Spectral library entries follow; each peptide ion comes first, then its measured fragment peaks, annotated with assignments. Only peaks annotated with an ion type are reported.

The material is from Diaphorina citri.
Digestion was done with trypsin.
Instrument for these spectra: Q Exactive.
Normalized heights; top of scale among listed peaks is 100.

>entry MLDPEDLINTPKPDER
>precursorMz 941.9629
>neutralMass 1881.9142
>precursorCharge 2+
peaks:
175.119 ... 23 <y1>
199.108 ... 6 <int(TP)>
217.137 ... 30 <a2>
226.155 ... 12 <int(PK)>
227.103 ... 10 <int(PE)>
245.131 ... 8 <b2>
304.161 ... 97 <y2>
342.129 ... 42 <int(DPE)>
360.159 ... 19 <b3>
455.214 ... 21 <int(LDPE)>
457.156 ... 12 <int(DPED)>
516.240 ... 34 <y4>
568.296 ... 7 <int(PEDLI)>
591.825 ... 12 <y10^2>
741.388 ... 63 <y6>
753.879 ... 13 <y13-17^2>
762.387 ... 100 <y13^2>
790.392 ... 9 <b14^2>
814.366 ... 17 <b7>
819.900 ... 13 <y14^2>
820.404 ... 17 <y14^2 M+1>
842.435 ... 27 <y7>
927.447 ... 14 <b8>
939.444 ... 8 <y8-17>
956.477 ... 47 <y8>
1069.565 ... 36 <y9>
1182.643 ... 15 <y10>
1297.672 ... 14 <y11>
1426.711 ... 9 <y12>
1523.776 ... 22 <y13>
1524.772 ... 22 <y13 M+1>
1579.778 ... 14 <b14>
1638.799 ... 11 <y14>
Confidence in the match: 0.99

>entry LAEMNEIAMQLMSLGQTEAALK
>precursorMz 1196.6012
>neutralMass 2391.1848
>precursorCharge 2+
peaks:
314.172 ... 30 <b3>
542.223 ... 22 <b5-17>
559.263 ... 26 <b5>
632.360 ... 45 <y6>
671.270 ... 29 <b6-17>
688.295 ... 30 <b6>
817.441 ... 77 <y8>
930.511 ... 33 <y9>
1017.553 ... 67 <y10>
1148.579 ... 50 <y11>
1261.665 ... 55 <y12>
1389.747 ... 36 <y13>
1520.771 ... 71 <y14>
1591.820 ... 100 <y15>
1704.905 ... 51 <y16>
Confidence in the match: 0.99

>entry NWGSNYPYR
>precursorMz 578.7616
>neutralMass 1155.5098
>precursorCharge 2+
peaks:
87.056 ... 13 <a1>
136.075 ... 16 <imm Y>
159.091 ... 46 <imm W>
175.118 ... 22 <y1>
261.124 ... 4 <int(YP)>
273.134 ... 78 <a2>
283.118 ... 5 <b2-18>
284.101 ... 14 <b2-17>
301.127 ... 17 <b2>
338.183 ... 7 <y2>
341.124 ... 3 <b3-17>
358.148 ... 3 <b3>
418.206 ... 17 <y3-17>
435.234 ... 33 <y3>
462.201 ... 3 <int(SNYP)>
513.224 ... 7 <y8-17^2>
598.297 ... 9 <y4>
695.316 ... 4 <y5-17>
712.339 ... 11 <y5>
799.373 ... 13 <y6>
838.379 ... 5 <y7-18>
839.371 ... 4 <y7-17>
856.393 ... 100 <y7>
Confidence in the match: 0.99

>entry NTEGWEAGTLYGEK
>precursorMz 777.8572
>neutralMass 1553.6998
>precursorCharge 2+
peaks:
129.066 ... 11 <int(AG)>
129.102 ... 58 <y1-18>
130.086 ... 23 <y1-17>
136.075 ... 33 <imm Y>
147.113 ... 24 <y1>
159.091 ... 52 <imm W>
187.072 ... 13 <int(EG)>
188.103 ... 54 <a2>
198.087 ... 45 <b2-18>
199.071 ... 27 <b2-17>
203.103 ... 12 <int(TE-28)>
213.087 ... 14 <int(TE-18)>
216.097 ... 100 <b2>
231.096 ... 12 <int(TE)>
244.109 ... 17 <int(GW)>
327.127 ... 21 <b3-18>
333.177 ... 58 <y3>
345.141 ... 32 <b3>
355.138 ... 17 <int(EGW-18)>
373.149 ... 17 <int(EGW)>
384.152 ... 23 <b4-18>
402.163 ... 22 <b4>
496.240 ... 68 <y4>
609.319 ... 27 <y5>
767.394 ... 94 <y7>
821.400 ... 15 <y8-17>
838.429 ... 85 <y8>
967.477 ... 95 <y9>
1153.540 ... 18 <y10>
1210.570 ... 93 <y11>
1339.606 ... 36 <y12>
Confidence in the match: 0.99

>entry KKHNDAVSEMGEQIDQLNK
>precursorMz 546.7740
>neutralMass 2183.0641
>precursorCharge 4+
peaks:
261.157 ... 48 <y2>
374.241 ... 45 <y3>
431.723 ... 26 <b8-18^2>
440.735 ... 30 <b8^2>
485.271 ... 32 <y4-17>
502.301 ... 37 <y4>
505.256 ... 55 <b9^2>
570.781 ... 31 <b10^2>
599.289 ... 38 <b11^2>
617.322 ... 86 <y5>
663.807 ... 43 <b12^2>
664.305 ... 59 <b12^2 M+1>
730.405 ... 100 <y6>
841.437 ... 31 <y7-17>
858.463 ... 29 <y7>
Confidence in the match: 0.99